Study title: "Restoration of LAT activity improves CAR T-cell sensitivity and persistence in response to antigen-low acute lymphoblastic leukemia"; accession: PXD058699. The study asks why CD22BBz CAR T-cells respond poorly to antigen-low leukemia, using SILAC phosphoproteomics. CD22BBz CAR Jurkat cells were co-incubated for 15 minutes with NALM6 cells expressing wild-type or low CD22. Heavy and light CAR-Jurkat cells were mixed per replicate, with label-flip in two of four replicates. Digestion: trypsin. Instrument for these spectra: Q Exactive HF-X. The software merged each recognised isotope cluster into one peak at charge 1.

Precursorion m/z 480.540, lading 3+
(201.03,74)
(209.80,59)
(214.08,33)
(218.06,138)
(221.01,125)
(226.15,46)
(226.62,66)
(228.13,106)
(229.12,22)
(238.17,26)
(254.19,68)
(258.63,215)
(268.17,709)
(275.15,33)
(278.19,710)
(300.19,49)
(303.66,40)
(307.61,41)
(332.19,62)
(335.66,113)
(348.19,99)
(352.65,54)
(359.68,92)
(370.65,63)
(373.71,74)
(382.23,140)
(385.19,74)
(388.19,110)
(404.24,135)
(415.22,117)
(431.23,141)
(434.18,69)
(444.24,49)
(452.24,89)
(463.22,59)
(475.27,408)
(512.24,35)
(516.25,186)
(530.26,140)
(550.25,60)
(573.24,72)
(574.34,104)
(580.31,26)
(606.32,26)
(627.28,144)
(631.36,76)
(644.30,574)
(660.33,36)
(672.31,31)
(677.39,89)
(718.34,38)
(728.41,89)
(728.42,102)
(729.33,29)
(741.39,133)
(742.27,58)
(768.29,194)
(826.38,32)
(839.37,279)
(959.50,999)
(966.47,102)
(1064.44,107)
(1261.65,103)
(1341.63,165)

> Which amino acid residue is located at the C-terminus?
Arginine, R.

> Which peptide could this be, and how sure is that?
HR[Label:13C(6)]M[Oxidation]S[Phospho]PGVAGS[Phospho]PR[Label:13C(6)], 99%

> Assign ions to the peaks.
{"278.19": "y2 +PR[Label:13C(6)]", "573.24": "y5 +AGS[Phospho]", "672.31": "y6 +V", "729.33": "y7 +G", "300.19": "b2 +HR[Label:13C(6)]", "307.61": "b4^2 +M[Oxidation]S[Phospho]", "768.29": "b6 +PG", "434.18": "b7^2 +V", "475.27": "y5-98", "728.41": "y8-98", "516.25": "b4-98", "258.63": "b4-98^2", "335.66": "b6-98^2", "385.19": "b7-98^2", "1064.44": "b10-98", "228.13": "int(GVA)"}